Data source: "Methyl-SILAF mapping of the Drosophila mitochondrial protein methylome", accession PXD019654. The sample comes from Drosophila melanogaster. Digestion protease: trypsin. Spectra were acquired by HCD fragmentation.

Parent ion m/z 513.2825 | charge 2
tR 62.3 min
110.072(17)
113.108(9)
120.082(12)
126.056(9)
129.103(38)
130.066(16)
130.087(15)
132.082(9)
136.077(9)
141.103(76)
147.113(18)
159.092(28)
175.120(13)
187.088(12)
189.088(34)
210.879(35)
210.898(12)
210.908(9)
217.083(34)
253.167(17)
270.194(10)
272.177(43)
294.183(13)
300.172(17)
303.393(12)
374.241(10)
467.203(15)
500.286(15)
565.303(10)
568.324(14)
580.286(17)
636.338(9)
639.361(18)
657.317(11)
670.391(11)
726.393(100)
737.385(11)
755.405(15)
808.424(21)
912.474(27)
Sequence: IWSAGHNLK 0.99
Mods: none | Molecular formula: C47H72N14O12 | Calculated mass: 1024.5454 Da | Bond coverage: 6 of 8 | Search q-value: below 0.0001 | Protein: Enoyl-CoA hydratase domain-containing protein 3, mitochondrial (Dmel\CG6984, Q7K1C3) | Position in protein: 88-96 | Precursor neutral mass: 1024.550 Da | Stretches of unproven order: G5-H6, N7-L8
Ions assigned:
110.072(17) (Imm-H)
113.108(9) (n/a)
120.082(12) (n/a)
126.056(9) (n/a)
129.103(38) (y1-18)
130.066(16) (n/a)
130.087(15) (y1-17)
132.082(9) (n/a)
136.077(9) (n/a)
141.103(76) (n/a)
147.113(18) (y1)
159.092(28) (Imm-W)
175.120(13) (n/a)
187.088(12) (n/a)
189.088(34) (n/a)
210.879(35) (n/a)
210.898(12) (n/a)
210.908(9) (n/a)
217.083(34) (n/a)
253.167(17) (n/a)
270.194(10) (n/a)
272.177(43) (a2)
294.183(13) (n/a)
300.172(17) (b2)
303.393(12) (n/a)
374.241(10) (y3)
467.203(15) (n/a)
500.286(15) (n/a)
565.303(10) (n/a)
568.324(14) (y5)
580.286(17) (n/a)
636.338(9) (n/a)
639.361(18) (y6)
657.317(11) (n/a)
670.391(11) (n/a)
726.393(100) (y7)
737.385(11) (n/a)
755.405(15) (n/a)
808.424(21) (n/a)
912.474(27) (y8)